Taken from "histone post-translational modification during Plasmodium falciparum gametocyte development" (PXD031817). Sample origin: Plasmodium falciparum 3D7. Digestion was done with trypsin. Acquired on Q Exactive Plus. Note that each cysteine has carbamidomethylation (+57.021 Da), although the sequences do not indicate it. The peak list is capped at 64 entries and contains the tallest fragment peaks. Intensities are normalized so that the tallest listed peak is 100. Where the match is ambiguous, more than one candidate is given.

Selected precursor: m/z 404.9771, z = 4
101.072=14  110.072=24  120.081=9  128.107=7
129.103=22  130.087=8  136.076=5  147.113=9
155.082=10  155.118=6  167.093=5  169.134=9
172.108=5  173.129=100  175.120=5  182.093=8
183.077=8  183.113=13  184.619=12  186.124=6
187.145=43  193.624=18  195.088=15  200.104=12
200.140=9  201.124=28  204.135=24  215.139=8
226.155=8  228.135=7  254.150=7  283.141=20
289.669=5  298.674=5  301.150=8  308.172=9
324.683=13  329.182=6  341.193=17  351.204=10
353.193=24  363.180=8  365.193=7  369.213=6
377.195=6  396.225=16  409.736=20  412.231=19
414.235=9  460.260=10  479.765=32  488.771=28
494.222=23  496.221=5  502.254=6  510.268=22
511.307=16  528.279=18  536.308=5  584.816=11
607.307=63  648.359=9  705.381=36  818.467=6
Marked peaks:
- 147.113: y1
- 204.135: y2
- 341.193: y3
- 412.231: y4
- 648.359: y6
- 324.683: y6^2
- 705.381: y7
- 353.193: y7^2
- 818.467: y8
- 409.736: y8^2
- 460.260: y9^2
- 488.771: y10^2
- 200.104: b2
- 301.150: b3
- 414.235: b4
- 528.279: b5
- 129.103: y1-H2O
- 130.087: y1-NH3
- 186.124: y2-H2O
- 479.765: y10-H2O^2
- 536.308: y11-H2O^2
- 182.093: b2-H2O
- 183.077: b2-NH3
- 283.141: b3-H2O
- 396.225: b4-H2O
- 510.268: b5-H2O
- 101.072: a1
- 172.108: a2
- 167.093: internal-GH-CO
- 187.145: internal-TI-CO
- 195.088: internal-GH
- 200.140: internal-IN-CO
- 215.139: internal-TI
- 228.135: internal-IN
- 308.172: internal-IGH
- 329.182: internal-TIN
- 365.193: internal-GHVA
- 110.072: immonium H
Top candidate: QATINLGTIGHVAHGK, probability 0.95
Chemical formula: C70H117N23O21; Calculated mass: 1615.8794 Da; Error: -0.1 ppm; Bond coverage: 13 of 15; Species: Plasmodium falciparum; Measured neutral mass: 1615.879 Da